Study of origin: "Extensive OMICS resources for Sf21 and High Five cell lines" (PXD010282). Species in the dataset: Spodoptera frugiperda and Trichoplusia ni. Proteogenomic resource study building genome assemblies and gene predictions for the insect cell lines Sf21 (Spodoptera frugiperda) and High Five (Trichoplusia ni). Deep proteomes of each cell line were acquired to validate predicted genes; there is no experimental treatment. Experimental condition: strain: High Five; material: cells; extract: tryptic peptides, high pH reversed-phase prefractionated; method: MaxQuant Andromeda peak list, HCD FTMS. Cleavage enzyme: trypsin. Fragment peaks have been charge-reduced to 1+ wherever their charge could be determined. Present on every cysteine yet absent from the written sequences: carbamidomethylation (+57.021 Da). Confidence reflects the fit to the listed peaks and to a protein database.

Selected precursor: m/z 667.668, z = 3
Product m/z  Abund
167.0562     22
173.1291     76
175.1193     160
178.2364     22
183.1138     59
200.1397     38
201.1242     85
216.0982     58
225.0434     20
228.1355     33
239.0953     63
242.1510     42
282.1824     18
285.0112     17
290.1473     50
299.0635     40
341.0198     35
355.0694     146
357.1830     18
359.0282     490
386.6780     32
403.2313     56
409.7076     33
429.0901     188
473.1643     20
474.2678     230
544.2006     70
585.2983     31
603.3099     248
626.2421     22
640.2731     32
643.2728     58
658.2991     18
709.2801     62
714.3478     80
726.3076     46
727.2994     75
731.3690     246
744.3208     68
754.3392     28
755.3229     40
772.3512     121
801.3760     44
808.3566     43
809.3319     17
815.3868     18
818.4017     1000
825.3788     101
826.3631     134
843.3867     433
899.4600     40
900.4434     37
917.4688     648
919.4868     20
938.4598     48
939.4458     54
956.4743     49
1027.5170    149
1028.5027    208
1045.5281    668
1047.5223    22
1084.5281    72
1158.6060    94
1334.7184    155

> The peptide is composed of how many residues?
Number of residues: 18.

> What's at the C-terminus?
The residue is arginine (R).

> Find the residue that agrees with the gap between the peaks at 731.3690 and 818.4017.
Observed 87.0327, residue mass 87.0320, matched to serine (S).

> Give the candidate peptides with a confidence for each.
VTVDNENAIQVSQEALDR - confident, 99%

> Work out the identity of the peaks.
a2 (173.13) | y1 (175.12) | b2-H2O (183.11) | internal QV-CO (200.14) | b2 (201.12) | internal SQ (216.10) | internal QV (228.14) | internal IQ (242.15) | b3-H2O (282.18) | y2 (290.15) | y6-H2O²⁺ (357.18) | y3 (403.23) | y7²⁺ (409.71) | internal DNEN (473.16) | y4 (474.27) | y5-H2O (585.30) | y5 (603.31) | b6 (658.30) | y6-NH3 (714.35) | y6 (731.37) | b7-H2O (754.34) | b7-NH3 (755.32) | b7 (772.35) | y7-NH3 (801.38) | a8 (815.39) | y7 (818.40) | b8-H2O (825.38) | b8-NH3 (826.36) | b8 (843.39) | y8-H2O (899.46) | y8-NH3 (900.44) | y8 (917.47) | b9-H2O (938.46) | b9-NH3 (939.45) | b9 (956.47) | y9-H2O (1027.52) | y9-NH3 (1028.50) | y9 (1045.53) | b10 (1084.53) | y10 (1158.61)

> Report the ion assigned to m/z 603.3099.
m/z 603.3099 is identified as y5, representing the last 5 residues (EALDR), charge 1+.